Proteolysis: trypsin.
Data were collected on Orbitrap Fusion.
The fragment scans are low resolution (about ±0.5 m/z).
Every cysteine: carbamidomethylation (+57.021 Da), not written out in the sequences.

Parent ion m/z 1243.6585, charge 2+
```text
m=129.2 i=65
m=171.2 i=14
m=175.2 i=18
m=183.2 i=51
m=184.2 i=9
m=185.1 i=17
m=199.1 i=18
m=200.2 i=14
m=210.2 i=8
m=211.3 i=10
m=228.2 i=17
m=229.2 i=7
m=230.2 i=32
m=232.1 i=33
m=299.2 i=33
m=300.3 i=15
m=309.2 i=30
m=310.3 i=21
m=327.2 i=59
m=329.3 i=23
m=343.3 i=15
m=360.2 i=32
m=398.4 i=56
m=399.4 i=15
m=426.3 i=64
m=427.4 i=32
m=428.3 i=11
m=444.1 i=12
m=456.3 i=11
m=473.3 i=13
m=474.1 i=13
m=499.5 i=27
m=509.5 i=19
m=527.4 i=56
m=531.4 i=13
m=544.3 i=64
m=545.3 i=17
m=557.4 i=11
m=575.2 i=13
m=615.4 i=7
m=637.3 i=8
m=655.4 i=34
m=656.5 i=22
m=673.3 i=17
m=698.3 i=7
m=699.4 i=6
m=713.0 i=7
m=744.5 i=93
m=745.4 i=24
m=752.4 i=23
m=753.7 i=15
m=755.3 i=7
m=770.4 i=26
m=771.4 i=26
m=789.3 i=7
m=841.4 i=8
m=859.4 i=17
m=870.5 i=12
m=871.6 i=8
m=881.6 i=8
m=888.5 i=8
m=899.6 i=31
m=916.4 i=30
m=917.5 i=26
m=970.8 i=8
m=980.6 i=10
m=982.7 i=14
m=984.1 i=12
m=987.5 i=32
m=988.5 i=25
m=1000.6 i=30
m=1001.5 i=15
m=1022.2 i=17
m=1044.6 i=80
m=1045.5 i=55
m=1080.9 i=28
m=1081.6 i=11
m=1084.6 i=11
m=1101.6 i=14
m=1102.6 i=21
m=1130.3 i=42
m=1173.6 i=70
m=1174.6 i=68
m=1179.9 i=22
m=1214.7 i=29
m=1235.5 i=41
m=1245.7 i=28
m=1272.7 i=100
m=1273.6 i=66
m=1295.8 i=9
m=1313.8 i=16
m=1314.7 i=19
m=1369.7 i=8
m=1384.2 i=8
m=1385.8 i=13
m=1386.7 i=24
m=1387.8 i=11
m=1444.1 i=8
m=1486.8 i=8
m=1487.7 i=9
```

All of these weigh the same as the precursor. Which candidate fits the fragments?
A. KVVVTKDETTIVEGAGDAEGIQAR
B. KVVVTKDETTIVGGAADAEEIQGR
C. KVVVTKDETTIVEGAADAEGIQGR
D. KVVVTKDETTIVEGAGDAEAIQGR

D (KVVVTKDETTIVEGAGDAEAIQGR). A count of matched b and y ions gives 28 for A, 27 for B, 27 for C and 31 for D.

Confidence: very strong
Annotated peaks: 175.2 = y1, 210.2 = b2-H2O, 211.3 = b2-NH3, 228.2 = b2, 232.1 = y2, 299.2 = a3, 309.2 = b3-H2O, 327.2 = b3, 343.3 = y3-NH3, 360.2 = y3, 398.4 = a4, 426.3 = b4, 456.3 = y4-NH3, 473.3 = y4, 499.5 = a5, 509.5 = b5-H2O, 527.4 = b5, 544.3 = y5, 545.3 = y5 13C, 655.4 = b6, 673.3 = y6, 713.0 = b13-H2O 2+, 744.5 = y7, 745.4 = y7 13C, 752.4 = b7-H2O, 770.4 = b7, 841.4 = y8-H2O, 859.4 = y8, 881.6 = b8-H2O, 899.6 = b8, 916.4 = y9, 980.6 = y19 2+, 982.7 = b9-H2O, 987.5 = y10, 988.5 = y10 13C, 1000.6 = b9, 1001.5 = b9 13C, 1044.6 = y11, 1045.5 = y11 13C, 1080.9 = y21 2+, 1084.6 = b10-NH3, 1101.6 = b10, 1130.3 = y22 2+, 1173.6 = y12, 1179.9 = y23 2+, 1214.7 = b11, 1272.7 = y13, 1273.6 = y13 13C, 1295.8 = b12-H2O, 1313.8 = b12, 1385.8 = y14, 1486.8 = y15, 1487.7 = y15 13C